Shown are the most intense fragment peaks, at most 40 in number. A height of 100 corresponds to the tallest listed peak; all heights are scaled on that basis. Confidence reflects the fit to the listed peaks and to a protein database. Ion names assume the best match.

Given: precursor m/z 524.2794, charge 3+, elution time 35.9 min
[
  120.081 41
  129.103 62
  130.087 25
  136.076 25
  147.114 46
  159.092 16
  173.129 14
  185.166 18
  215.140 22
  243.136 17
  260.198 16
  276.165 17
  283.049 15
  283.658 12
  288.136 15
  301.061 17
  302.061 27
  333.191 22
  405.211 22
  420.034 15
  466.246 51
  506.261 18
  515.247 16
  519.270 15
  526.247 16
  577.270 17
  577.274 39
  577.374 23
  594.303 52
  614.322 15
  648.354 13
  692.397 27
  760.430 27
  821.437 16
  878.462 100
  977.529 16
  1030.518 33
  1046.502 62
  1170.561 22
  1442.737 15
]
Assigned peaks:
- imm. F, 120.081
- y1-H2O+, 129.103
- y1-NH3+, 130.087
- y1+, 147.114
- y2+, 260.198
- b4+, 466.246
- b10++, 526.247
- b5-NH3+, 577.274
- y5+, 577.374
- b5+, 594.303
- y6+, 692.397
- y7+, 821.437
- y8+, 878.462
- y9+, 977.529
- y13+, 1442.737
Assignment: KAEHQVGEDGFLLK
ID confidence: 99%
Alternatives: none in contention
Chemical formula: C70H111N19O22
Precursor error: +0.8 ppm
Backbone bonds with an ion: 10 of 13
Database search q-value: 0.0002

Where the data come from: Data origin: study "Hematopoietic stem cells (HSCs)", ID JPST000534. Derived from Mus musculus. Sample conditions: material: hematopoietic stem cells. Protease for the digest: trypsin. Instrument = Orbitrap Fusion Lumos.